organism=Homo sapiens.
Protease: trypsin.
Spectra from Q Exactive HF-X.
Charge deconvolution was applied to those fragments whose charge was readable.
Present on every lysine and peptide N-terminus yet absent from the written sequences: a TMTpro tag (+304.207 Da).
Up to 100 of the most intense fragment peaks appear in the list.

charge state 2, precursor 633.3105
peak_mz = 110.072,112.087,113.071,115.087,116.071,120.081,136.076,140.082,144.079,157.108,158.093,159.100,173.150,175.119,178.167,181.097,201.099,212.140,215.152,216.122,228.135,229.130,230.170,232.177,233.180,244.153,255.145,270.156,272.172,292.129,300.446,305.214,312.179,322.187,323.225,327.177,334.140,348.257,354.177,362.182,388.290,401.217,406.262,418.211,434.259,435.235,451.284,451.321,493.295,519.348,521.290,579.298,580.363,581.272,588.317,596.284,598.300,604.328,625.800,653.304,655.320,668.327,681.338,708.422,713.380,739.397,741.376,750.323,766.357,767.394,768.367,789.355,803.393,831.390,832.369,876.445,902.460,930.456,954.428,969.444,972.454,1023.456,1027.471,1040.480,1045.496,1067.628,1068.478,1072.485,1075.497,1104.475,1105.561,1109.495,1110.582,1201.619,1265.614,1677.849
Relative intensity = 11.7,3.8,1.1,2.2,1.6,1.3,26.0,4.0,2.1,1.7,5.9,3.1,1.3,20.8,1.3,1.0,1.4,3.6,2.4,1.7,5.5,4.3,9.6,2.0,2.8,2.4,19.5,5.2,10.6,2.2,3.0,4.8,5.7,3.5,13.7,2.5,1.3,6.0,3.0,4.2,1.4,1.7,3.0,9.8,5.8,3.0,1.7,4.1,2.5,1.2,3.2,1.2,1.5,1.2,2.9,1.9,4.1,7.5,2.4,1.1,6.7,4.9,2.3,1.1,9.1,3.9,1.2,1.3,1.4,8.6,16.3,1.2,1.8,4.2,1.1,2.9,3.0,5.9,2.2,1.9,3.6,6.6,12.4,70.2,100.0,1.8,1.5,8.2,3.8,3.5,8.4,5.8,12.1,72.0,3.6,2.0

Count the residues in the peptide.
Residue count: 7.

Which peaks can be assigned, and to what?
175.119 [y1]; 272.172 [y2]; 435.235 [y3]; 598.300 [y4]; 832.369 [y6]; 434.259 [b1]; 521.290 [b2]; 668.327 [b3]; 831.390 [b4]; 157.108 [y1-H2O]; 158.093 [y1-NH3]; 255.145 [y2-NH3]; 418.211 [y3-NH3]; 581.272 [y4-NH3]; 681.338 [y5-CH4SO]; 768.367 [y6-CH4SO]; 604.328 [b3-CH4SO]; 767.394 [b4-CH4SO]; 930.456 [b5-CH4SO]; 406.262 [a1]; 493.295 [a2]; 803.393 [a4]; 1265.614 [parent]; 112.087 [imm(R-NH3)]; 136.076 [imm(Y)]; 305.214 [tag ion]

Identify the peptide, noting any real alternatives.
ESM[+15.9949]YYPR, confident, 99%

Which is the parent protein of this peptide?
Ganglioside-induced differentiation-associated protein 1 (GDAP1, Q8TB36), residues 114 to 120.

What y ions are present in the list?
y1, y2, y3, y4 and y6.

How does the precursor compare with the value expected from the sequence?
The calculated value is m/z 633.3114, and the resulting error is -1.4 ppm.